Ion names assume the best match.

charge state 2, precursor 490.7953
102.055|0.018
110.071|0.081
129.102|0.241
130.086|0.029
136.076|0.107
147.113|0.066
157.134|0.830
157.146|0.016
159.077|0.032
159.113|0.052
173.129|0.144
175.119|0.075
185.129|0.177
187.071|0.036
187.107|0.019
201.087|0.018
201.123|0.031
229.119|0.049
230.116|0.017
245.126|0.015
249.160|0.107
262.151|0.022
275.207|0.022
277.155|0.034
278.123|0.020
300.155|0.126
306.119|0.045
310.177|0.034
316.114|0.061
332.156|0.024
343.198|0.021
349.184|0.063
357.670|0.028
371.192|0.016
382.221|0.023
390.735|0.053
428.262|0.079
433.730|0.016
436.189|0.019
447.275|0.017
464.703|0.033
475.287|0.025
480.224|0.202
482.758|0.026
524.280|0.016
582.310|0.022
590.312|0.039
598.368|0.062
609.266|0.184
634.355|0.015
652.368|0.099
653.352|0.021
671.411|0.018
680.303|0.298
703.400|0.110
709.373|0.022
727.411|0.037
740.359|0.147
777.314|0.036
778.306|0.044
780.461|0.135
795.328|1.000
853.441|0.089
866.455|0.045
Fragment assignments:
- y1-H2O, 129.102
- a2, 173.129
- y6, 780.461
- imm Y, 136.076
- y5, 652.368
- y1, 147.113
- y6^2+, 390.735
- y2, 310.177
- b2, 201.123
- y1-NH3, 130.086
- y6-NH3^2+, 382.221
- b6, 671.411
- y7^2+, 447.275
- y5-H2O, 634.355
Hits:
1) SLKTQLYK (prob. 90%)
Modified residues: none
Molecular formula: C45H77N11O13
Calculated mass: 979.5702 Da
Error: +5.9 ppm
Explained intensity: 18%
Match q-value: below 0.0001
Another precursor seems to contribute: AIDAEMSSR, 2+, precursor 490.23. Ions: y1 175.119, b2 185.129, y2 262.151, b3 300.155, y3 349.184, b4 371.192, y4 480.224, y5 609.266, y6 680.303, y7 795.328

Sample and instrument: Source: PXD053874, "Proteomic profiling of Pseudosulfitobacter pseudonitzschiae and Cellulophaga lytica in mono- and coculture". Species listed for the study: Cellulophaga lytica and Pseudosulfitobacter pseudonitzschiae. Sample conditions: material: cells from agar colonies; medium: RMAR agar (1.2% agar). Enzyme: trypsin. The peptide ions were fragmented by HCD; the mass spectrometer was Orbitrap Exploris 480.